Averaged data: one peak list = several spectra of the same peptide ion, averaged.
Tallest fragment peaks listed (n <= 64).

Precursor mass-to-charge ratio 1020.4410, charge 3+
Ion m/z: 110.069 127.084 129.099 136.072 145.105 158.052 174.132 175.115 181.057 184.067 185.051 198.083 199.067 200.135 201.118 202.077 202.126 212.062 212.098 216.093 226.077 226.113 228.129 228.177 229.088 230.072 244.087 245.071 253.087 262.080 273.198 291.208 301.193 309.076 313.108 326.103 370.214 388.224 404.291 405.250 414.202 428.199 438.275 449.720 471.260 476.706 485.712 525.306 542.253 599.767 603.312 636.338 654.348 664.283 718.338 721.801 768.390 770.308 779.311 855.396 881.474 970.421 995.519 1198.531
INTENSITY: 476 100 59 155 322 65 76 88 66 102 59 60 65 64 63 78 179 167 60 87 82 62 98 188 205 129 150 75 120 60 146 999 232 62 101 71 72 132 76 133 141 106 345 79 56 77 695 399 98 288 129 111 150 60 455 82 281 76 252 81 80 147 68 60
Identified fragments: 291.208 [y1], 485.712 [b8^2], 110.069 [imm. H], 718.338 [b6], 525.306 [y3], 438.275 [y2], 145.105 [whole tag], 599.767 [b10^2], 768.390 [y5], 779.311 [b13^2], 301.193 [b2], 202.126 [b1], 244.087 [internal NE], 654.348 [y4], 970.421 [b8], 273.198 [a2], 388.224 [b3], 603.312 [b5], 230.072 [internal ND], 253.087 [internal DH], 636.338 [y4-H2O], 428.199 [b7^2], 228.129 [internal NI], 542.253 [b9^2], 216.093 [internal TN], 226.077 [internal NE-H2O], 721.801 [b12^2], 855.396 [b7], 881.474 [y6], 202.077 [internal ND-CO], 476.706 [b8-H2O^2], 770.308 [b13-H2O^2], 174.132 [a1], 245.071 [internal DE], 370.214 [b3-H2O], 995.519 [y7], 200.135 [internal NI-CO], 664.283 [b11^2], 1198.531 [b10], 198.083 [internal TN-H2O], 262.080 [internal NM[Oxidation]], 471.260 [b4-H2O]
Putative peptide: [iTRAQ4plex]-GVSTNDHDLDEDDMNM[Oxidation]DNINESFK[iTRAQ4plex]
Confidence: weak
Could also be: [iTRAQ4plex]-GVSTNDHDLDEDDM[Oxidation]NMDNINESFK[iTRAQ4plex] (weak)

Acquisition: The specimen is from Plasmodium falciparum. Frag. method: HCD.